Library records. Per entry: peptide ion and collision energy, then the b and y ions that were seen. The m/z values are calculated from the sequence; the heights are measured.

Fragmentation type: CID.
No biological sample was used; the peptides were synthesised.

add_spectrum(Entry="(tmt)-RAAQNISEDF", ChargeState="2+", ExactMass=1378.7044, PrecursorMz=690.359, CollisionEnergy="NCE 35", peakList={281.113: (2, "y2"), 386.271: (6, "b1"), 442.269: (6, "b6²⁺"), 485.785: (5, "b7²⁺"), 497.188: (1, "y4"), 528.346: (2, "b3"), 550.307: (14, "b8²⁺"), 607.820: (100, "b9²⁺"), 656.404: (5, "b4"), 724.315: (1, "y6"), 770.447: (3, "b5"), 883.531: (5, "b6"), 970.563: (3, "b7"), 1099.606: (2, "b8")})

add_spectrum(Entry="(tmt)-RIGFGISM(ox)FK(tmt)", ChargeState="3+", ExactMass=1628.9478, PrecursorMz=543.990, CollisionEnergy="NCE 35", peakList={376.276: (1, "y1"), 480.795: (1, "b7²⁺"), 523.344: (100, "y2"), 537.796: (2, "y7²⁺"), 622.849: (1, "y9²⁺")})

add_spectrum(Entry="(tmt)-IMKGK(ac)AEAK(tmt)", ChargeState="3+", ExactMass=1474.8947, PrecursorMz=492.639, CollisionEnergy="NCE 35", peakList={288.681: (2, "y3²⁺"), 301.698: (1, "b3²⁺"), 324.200: (2, "y4²⁺"), 330.209: (2, "b4²⁺"), 343.254: (1, "b1"), 376.276: (48, "y1"), 409.253: (6, "y5²⁺"), 415.262: (40, "b5²⁺"), 437.763: (7, "y6²⁺"), 447.313: (70, "y2"), 450.781: (43, "b6²⁺"), 474.295: (9, "b2"), 501.811: (5, "y7²⁺"), 515.302: (28, "b7²⁺"), 550.820: (20, "b8²⁺"), 567.331: (2, "y8²⁺"), 576.355: (86, "y3"), 602.390: (18, "b3"), 647.393: (100, "y4"), 659.411: (15, "b4"), 829.517: (7, "b5"), 900.554: (2, "b6")})